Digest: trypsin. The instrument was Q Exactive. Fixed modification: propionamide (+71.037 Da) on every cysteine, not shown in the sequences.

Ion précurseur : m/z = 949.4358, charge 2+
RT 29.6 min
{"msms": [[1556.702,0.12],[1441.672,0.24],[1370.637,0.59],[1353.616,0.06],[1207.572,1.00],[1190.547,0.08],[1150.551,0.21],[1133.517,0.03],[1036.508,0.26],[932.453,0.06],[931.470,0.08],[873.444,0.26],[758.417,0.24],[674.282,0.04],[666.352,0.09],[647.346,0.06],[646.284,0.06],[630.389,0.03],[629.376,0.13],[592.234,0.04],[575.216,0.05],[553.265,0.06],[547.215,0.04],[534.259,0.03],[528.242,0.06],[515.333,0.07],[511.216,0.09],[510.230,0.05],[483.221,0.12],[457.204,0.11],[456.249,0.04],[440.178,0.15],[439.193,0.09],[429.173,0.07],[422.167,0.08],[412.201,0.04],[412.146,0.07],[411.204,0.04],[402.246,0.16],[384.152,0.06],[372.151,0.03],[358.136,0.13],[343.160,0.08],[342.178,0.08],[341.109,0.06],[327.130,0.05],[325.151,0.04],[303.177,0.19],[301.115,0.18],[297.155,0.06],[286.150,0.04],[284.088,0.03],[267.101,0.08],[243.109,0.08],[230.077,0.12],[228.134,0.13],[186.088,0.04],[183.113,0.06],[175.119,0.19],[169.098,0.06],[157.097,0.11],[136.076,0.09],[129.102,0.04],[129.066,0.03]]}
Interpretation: VGANDAYGNYDENLVQR (99%)
Calculated monoisotopic mass: 1896.8602 Da
Bond coverage: 15 of 16
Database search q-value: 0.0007
Identified fragments:
- y1, 175.119
- y2, 303.177
- y3, 402.246
- y4, 515.333
- y5, 629.376
- y6, 758.417
- y7, 873.444
- y8, 1036.508
- y9, 1150.551
- y10, 1207.572
- y11, 1370.637
- y12, 1441.672
- y13, 1556.702
- b2, 157.097
- b3, 228.134
- b4, 342.178
- b5, 457.204
- b6, 528.242
- y2-NH3, 286.150
- y9-NH3, 1133.517
- y10-NH3, 1190.547
- y11-NH3, 1353.616
- b4-NH3, 325.151
- b5-H2O, 439.193
- b5-NH3, 440.178
- b6-H2O, 510.230
- b6-NH3, 511.216
- b7-NH3, 674.282
- a2, 129.102
- GA internal, 129.066
- AN internal, 186.088
- ND internal, 230.077
- GAN internal, 243.109
- AND internal, 301.115
- GAND internal, 358.136
- ANDA internal, 372.151
- ENLV internal, 456.249
- immonium Y, 136.076